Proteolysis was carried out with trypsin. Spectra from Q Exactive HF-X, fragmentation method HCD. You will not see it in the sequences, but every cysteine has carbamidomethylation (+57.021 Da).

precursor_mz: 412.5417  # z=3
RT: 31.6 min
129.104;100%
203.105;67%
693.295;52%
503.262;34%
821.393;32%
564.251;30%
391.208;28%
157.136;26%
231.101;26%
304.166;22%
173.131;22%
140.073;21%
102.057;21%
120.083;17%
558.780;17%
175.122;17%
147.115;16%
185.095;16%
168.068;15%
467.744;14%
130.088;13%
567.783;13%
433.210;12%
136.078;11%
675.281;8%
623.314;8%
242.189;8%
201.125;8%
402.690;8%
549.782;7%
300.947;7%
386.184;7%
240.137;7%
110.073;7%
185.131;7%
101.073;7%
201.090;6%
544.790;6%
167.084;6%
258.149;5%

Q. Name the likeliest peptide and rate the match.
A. TEALKEMEER (99%)

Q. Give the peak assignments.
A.
y1+: 175.12
y2+: 304.17
y3+: 433.21
y4+: 564.25
y5+: 693.30
y6+: 821.39
y7++: 467.74
y8++: 503.26
y9++: 567.78
b2+: 231.10
y5-H2O+: 675.28
y6-NH3++: 402.69
y9-H2O++: 558.78
a2+: 203.11
int AL-CO: 157.14
int AL: 185.13
int EA: 201.09
int KE-H2O: 240.14
int LK: 242.19
int KE: 258.15
imm(E): 102.06

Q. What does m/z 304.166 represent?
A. The signal at m/z 304.166 is annotated y2+: the last 2 residues (ER), charge 1+.

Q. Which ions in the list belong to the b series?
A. b2.

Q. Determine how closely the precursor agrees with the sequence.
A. Calc. m/z 412.5361, error +13.7 ppm.